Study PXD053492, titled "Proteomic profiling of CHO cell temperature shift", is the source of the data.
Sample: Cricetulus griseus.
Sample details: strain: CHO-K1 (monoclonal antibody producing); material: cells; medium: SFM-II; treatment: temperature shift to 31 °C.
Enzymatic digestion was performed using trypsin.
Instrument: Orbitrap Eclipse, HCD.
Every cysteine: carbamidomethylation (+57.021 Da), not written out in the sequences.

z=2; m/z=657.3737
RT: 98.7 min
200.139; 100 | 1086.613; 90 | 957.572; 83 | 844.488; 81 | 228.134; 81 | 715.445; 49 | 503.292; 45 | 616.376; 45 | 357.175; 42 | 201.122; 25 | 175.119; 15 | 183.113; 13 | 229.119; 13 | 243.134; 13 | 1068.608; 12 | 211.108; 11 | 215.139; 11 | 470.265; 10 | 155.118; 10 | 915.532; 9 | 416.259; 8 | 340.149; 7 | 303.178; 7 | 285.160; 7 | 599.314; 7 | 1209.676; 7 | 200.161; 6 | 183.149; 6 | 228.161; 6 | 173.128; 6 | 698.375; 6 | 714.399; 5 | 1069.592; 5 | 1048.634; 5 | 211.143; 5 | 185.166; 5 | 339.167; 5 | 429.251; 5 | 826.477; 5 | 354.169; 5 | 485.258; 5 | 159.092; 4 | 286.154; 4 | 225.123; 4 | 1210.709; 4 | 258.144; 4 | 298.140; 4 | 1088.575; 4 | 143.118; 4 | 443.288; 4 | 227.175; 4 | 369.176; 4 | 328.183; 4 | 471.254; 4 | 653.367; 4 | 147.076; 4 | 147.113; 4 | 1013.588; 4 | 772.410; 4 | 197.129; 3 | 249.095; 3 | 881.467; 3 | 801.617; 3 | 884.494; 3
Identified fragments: y1 +R at 175.119 | y2 +Q at 303.178 | y3 +L at 416.259 | y4 +S at 503.292 | y5 +L at 616.376 | y6 +V at 715.445 | y7 +E at 844.488 | y8 +L at 957.572 | y9 +E at 1086.613 | b2 +NL at 228.134 | b3 +E at 357.175 | b4 +L at 470.265 | b6 +EV at 698.375 | y2-NH3 at 286.154 | y7-H2O at 826.477 | y9-H2O at 1068.608 | y9-NH3 at 1069.592 | b2-NH3 at 211.108 | b3-H2O at 339.167 | b3-NH3 at 340.149 | b8-NH3 at 881.467 | a2 at 200.139 | int. LS-CO at 173.128 | int. LS-H2O at 183.113 | int. LS at 201.122 | int. LE-CO at 215.139 | int. LE-H2O at 225.123 | int. EV at 229.119 | int. LE at 243.134 | int. LELE at 485.258
Possible sequences:
  NLELEVLSLQR - near certain, 99%
Modified residues: none; Mass error: -1.7 ppm; Backbone bonds with an ion: 9 of 10; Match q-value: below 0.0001; Observed mass: 1312.733 Da